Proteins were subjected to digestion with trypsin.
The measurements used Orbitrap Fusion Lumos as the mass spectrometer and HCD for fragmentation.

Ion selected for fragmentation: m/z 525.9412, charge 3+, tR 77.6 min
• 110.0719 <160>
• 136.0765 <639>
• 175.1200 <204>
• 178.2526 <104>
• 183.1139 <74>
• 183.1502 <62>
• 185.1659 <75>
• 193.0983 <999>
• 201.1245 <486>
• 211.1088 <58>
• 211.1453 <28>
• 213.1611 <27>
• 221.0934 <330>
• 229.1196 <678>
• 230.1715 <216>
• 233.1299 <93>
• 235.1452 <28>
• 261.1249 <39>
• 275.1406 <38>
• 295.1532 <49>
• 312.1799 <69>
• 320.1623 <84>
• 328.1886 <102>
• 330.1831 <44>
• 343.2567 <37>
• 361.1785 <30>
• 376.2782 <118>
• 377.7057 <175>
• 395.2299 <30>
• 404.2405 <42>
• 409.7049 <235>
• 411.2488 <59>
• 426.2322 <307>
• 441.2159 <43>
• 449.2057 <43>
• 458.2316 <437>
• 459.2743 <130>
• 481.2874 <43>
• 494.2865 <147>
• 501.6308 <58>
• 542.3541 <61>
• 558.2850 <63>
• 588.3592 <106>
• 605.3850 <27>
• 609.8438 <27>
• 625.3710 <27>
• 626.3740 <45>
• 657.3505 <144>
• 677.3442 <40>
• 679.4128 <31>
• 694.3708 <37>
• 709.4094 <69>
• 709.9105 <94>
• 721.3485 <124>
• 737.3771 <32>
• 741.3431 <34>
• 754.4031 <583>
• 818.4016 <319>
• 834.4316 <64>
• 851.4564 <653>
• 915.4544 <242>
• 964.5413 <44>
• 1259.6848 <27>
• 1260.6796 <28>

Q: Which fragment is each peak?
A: 193.0983 a2, 229.1196 internal VE, 851.4564 y7-CH4SO, 136.0765 Y immonium, 754.4031 y6-CH4SO, 201.1245 internal VE-CO, 458.2316 y7++, 221.0934 b2, 818.4016 y6, 426.2322 y7-CH4SO++, 915.4544 y7, 409.7049 y6++, 175.1200 y1, 377.7057 y6-CH4SO++, 110.0719 H immonium, 494.2865 y4-CH4SO, 657.3505 y5-CH4SO, 721.3485 y5, 328.1886 internal VEV, 233.1299 internal PY-CO, 320.1623 b3, 185.1659 internal VL-CO, 312.1799 y2, 558.2850 y4, 183.1502 internal LP-CO, 411.2488 y3, 211.1088 internal VE-H2O, 295.1532 y2-NH3, 964.5413 y8-CH4SO, 449.2057 b4, 261.1249 internal PY, 741.3431 internal PPYM(+15.99)VH, 361.1785 y5++, 211.1453 internal LP, 213.1611 internal VL

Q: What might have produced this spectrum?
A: GYVEVLPPYM(+15.99)VHR
Confidence: confident, 99%

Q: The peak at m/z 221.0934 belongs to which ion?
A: m/z: 221.0934 | Ion: b2 | Description: the first 2 residues (GY), charge 1+

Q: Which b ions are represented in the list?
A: b2, b3 and b4.